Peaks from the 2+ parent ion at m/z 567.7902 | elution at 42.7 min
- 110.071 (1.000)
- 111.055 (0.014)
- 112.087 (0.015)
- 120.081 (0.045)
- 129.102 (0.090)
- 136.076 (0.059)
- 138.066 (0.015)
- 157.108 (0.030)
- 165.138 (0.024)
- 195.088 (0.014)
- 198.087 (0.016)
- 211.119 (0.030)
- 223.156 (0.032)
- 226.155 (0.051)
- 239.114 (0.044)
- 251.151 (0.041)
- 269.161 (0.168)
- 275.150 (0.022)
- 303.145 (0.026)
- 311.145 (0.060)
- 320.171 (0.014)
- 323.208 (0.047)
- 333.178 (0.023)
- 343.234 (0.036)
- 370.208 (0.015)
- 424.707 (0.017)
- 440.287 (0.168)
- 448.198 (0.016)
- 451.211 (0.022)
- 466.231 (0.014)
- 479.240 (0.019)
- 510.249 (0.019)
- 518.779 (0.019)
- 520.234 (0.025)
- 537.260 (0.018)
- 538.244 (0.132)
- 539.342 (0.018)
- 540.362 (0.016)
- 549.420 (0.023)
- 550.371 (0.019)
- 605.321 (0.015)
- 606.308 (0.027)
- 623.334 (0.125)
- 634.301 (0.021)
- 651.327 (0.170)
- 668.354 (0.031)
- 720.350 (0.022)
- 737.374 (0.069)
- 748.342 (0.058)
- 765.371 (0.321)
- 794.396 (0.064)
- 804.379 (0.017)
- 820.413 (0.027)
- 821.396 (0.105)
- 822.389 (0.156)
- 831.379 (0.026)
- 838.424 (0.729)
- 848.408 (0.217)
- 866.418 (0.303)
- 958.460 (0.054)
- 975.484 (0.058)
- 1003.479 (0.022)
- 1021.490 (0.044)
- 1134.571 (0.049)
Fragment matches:
269.161,y2 +HL
370.208,y3 +T
320.171,b2 +RY
451.211,b3 +M
538.244,b4 +S
651.327,b5 +I
765.371,b6 +N
866.418,b7 +T
1003.479,b8 +H
251.151,y2-H2O
303.145,b2-NH3
520.234,b4-H2O
634.301,b5-NH3
748.342,b6-NH3
848.408,b7-H2O
424.707,b7-H2O++
510.249,a4
623.334,a5
737.374,a6
838.424,a7
975.484,a8
1134.571,p
211.119,int. TH-CO
239.114,int. TH
110.071,immonium H
112.087,immonium R-NH3
136.076,immonium Y
Putative peptide: RYMSINTHL
Reliability: 99%
Modifications: none
Monoisotopic mass: 1133.5652 Da
Precursor error: +0.6 ppm
Cleavages seen: 7 of 8
Order taken from the database: R1-Y2

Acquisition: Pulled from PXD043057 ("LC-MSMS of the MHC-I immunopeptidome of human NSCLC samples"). The sample was sourced from Homo sapiens. A protease was not used on the sample before the peptides were measured. The data come from orbitrap.